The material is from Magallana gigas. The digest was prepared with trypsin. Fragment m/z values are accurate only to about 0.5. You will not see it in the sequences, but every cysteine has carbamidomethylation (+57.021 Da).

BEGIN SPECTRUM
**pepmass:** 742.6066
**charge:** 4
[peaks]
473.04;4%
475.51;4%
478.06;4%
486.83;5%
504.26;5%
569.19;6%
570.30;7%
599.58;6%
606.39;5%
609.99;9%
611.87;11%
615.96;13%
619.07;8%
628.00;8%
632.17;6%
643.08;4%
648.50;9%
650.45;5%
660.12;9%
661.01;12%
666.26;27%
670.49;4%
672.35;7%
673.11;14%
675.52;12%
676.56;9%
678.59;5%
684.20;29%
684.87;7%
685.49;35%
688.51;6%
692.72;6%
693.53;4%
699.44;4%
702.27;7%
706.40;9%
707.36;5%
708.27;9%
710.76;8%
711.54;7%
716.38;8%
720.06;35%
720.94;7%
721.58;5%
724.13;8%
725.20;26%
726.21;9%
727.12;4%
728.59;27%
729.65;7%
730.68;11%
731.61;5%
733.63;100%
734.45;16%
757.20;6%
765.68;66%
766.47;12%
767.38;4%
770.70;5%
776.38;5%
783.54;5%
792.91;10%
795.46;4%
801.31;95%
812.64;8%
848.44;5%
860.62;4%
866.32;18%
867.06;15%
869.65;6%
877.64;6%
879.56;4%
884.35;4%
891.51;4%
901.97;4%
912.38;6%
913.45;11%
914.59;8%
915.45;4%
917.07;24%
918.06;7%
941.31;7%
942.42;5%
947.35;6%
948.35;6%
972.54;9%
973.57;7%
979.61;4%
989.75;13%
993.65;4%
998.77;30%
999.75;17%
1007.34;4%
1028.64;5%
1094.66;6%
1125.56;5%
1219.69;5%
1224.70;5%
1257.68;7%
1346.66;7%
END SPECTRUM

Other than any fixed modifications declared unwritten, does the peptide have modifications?
No, there is none to report.

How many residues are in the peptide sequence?
Residues: 27.

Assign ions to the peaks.
504.26,y4
611.87,y16³⁺
615.96,y10²⁺
666.26,y17³⁺
673.11,y11²⁺
675.52,b13-H2O²⁺
684.20,b13²⁺ or b7-NH3
720.06,b14²⁺
765.68,y13²⁺
801.31,y14²⁺
866.32,y15²⁺
917.07,y16²⁺
972.54,b10
998.77,y17²⁺

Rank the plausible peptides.
1. KSPPAYGDGVYTMAGQNRPNPFDISER [98%]

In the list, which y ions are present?
y4, y10, y11, y13, y14, y15, y16 and y17.